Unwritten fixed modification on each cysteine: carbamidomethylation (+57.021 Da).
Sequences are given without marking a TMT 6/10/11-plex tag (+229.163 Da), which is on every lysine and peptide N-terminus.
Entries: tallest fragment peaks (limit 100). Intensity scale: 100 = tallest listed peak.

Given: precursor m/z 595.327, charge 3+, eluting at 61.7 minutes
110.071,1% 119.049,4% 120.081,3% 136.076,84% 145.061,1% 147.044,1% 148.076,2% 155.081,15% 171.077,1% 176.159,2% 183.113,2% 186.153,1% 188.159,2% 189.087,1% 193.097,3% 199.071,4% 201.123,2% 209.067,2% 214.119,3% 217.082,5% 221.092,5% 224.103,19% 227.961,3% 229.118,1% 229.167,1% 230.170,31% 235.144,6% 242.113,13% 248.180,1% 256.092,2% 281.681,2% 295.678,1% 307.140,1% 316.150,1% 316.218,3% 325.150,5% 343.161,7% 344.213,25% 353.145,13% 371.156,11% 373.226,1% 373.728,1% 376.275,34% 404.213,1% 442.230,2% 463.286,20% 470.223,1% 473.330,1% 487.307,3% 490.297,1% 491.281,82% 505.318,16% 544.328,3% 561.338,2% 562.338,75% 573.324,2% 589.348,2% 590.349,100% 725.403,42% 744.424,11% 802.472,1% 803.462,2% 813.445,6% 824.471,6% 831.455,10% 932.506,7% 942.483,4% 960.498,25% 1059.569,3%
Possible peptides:
#1 NFVPGSEVYGEK - confident, 99%
Modified residues: only the fixed ones | Theoretical neutral mass: 1782.9558 Da | Matched intensity: 90% | Cleavages seen: 10 of 11 | Source protein: rRNA 2'-O-methyltransferase fibrillarin (Fib, Q9W1V3) | Protein positions: 135-146 | Order not shown by the fragments: P4-G5
Peak assignments:
m/z 376.275: y1+
m/z 505.318: y2+
m/z 562.338: y3+
m/z 725.403: y4+
m/z 824.471: y5+
m/z 344.213: b1+
m/z 491.281: b2+
m/z 590.349: b3+
m/z 744.424: b5+
m/z 831.455: b6+
m/z 960.498: b7+
m/z 1059.569: b8+
m/z 487.307: y2-H2O+
m/z 544.328: y3-H2O+
m/z 573.324: b3-NH3+
m/z 813.445: b6-H2O+
m/z 942.483: b7-H2O+
m/z 316.218: a1+
m/z 463.286: a2+
m/z 803.462: a6+
m/z 932.506: a7+
m/z 145.061: internal GS
m/z 155.081: internal PG
m/z 189.087: internal SE-CO
m/z 193.097: internal YG-CO
m/z 199.071: internal SE-H2O
m/z 201.123: internal EV-CO
m/z 217.082: internal SE
m/z 221.092: internal YG
m/z 224.103: internal PGS-H2O
m/z 229.118: internal EV
m/z 242.113: internal PGS
m/z 316.150: internal SEV
m/z 371.156: internal PGSE
m/z 470.223: internal PGSEV
m/z 120.081: imm F
m/z 136.076: imm Y
m/z 230.170: cleaved tag

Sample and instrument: Species sampled: Drosophila melanogaster. The sample: material: embryos; time: 18-24 h after egg laying; extract: anti-HA immunoprecipitation; mixed conditions: BRWD3-HA IP and Oregon-R control IP, 3 replicates each. Protein cleavage by trypsin. Instrument: Orbitrap Fusion, HCD.